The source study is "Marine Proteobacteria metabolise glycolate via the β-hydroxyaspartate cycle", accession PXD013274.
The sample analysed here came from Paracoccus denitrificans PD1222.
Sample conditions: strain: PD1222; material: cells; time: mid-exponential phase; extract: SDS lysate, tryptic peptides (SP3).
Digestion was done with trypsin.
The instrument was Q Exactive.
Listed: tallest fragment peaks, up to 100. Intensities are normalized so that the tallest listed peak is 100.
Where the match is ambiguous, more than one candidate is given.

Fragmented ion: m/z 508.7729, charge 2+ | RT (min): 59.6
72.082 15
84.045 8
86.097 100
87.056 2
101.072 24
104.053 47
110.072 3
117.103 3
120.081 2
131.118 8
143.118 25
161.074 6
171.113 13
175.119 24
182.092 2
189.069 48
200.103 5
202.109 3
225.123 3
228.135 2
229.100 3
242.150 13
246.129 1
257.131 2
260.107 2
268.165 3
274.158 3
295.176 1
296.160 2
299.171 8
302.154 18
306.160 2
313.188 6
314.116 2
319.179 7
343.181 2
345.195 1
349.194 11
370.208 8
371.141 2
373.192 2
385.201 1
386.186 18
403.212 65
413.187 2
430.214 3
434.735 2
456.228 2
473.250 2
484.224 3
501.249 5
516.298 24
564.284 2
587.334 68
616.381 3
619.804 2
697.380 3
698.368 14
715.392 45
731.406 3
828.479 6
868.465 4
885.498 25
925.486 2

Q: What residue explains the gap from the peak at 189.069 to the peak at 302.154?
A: For a gap of 113.085, the match is leucine or isoleucine (L/I), with residue mass 113.084.

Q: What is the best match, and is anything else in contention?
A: {"MGLQAIPMR": 0.99}

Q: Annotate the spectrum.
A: 84.045 Q-NH3 immonium, 86.097 L/I immonium, 101.072 Q immonium, 104.053 M immonium, 143.118 internal GL-CO, 161.074 a2, 171.113 internal GL, 175.119 y1, 189.069 b2, 200.103 internal QA, 229.100 internal PM, 242.150 internal LQ, 274.158 a3, 299.171 internal GLQ, 302.154 b3, 306.160 y2, 313.188 internal LQA, 370.208 internal GLQA, 385.201 y3-H2O, 386.186 y3-NH3, 403.212 y3, 413.187 b4-NH3, 430.214 b4, 434.735 y8-NH3++, 484.224 b5-NH3, 501.249 b5, 516.298 y4, 587.334 y5, 698.368 y6-NH3, 715.392 y6, 828.479 y7, 868.465 y8-NH3, 885.498 y8

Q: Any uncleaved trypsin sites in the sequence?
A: No.

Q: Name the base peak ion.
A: m/z 86.097 is assigned as L/I immonium, that is, the immonium ion of leucine or isoleucine.

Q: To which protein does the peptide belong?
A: Proline--tRNA ligase (proS, A1B1L0), residues 188 to 196.

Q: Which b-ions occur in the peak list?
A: b2, b3, b4 and b5.